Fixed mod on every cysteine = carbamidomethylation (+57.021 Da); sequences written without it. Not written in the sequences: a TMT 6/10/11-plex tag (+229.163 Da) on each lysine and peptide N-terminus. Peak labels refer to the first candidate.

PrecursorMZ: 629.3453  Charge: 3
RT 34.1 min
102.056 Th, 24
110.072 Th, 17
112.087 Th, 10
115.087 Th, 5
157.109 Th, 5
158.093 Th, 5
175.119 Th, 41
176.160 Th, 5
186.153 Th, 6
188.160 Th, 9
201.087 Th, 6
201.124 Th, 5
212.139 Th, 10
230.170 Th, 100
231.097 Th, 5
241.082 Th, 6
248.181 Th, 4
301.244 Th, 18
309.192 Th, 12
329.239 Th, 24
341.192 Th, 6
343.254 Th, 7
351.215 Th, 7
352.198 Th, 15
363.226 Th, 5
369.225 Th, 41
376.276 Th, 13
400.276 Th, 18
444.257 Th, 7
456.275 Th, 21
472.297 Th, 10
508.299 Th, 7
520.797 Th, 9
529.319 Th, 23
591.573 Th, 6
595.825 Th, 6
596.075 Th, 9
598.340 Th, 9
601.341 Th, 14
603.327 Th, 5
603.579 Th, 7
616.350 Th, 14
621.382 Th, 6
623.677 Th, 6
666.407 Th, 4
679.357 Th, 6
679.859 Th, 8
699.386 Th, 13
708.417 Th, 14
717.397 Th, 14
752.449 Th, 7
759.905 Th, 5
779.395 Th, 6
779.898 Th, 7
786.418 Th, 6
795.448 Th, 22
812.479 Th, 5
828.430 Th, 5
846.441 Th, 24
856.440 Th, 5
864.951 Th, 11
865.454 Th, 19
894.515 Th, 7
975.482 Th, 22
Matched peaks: imm(E) (102.06) | imm(R-NH3) (112.09) | y1-H2O (157.11) | y1-NH3 (158.09) | y1 (175.12) | internal-AE (201.09) | internal-SL (201.12) | intact tag (230.17) | internal-TE (231.10) | a1 (301.24) | b1 (329.24) | y3-H2O (351.22) | y3-NH3 (352.20) | y6++ (363.23) | y3 (369.23) | b2 (400.28) | internal-SSLR (444.26) | y8++ (456.28) | y4-NH3 (508.30) | y9++ (520.80) | b3 (529.32) | b4-H2O (598.34) | b4 (616.35) | y5-NH3 (621.38) | y12++ (679.36) | y12++ isotope (679.86) | b5-H2O (699.39) | y6-NH3 (708.42) | b5 (717.40) | y14++ (779.40) | y14++ isotope (779.90) | y7-NH3 (795.45) | y7 (812.48) | b6-H2O (828.43) | b6 (846.44) | y8-NH3 (894.52) | b7 (975.48)
First choice: VAESTEEVSSLRPPR (near certain)
Elemental formula: C77[13C]4H137N22[15N]O28
Monoisotopic mass: 1885.0108 Da
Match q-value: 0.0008
Source protein: Intermembrane lipid transfer protein VPS13C (Vps13c, Q8BX70)
Residues: 3579-3593
Measured neutral mass: 1885.014 Da

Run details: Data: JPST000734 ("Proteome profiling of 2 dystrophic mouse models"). Organism(s): Mus musculus. Recorded for this sample: strain: C57BL/6 background; material: tibialis anterior muscle; health: mixed: healthy and Duchenne muscular dystrophy models; time: 16 weeks of age; multiplexed genotypes: wild type, mdx, mdx52 (3 mice each); fraction: IEF fraction 69. Cleavage enzyme: trypsin. The instrument was Q Exactive, and the fragmentation method was HCD.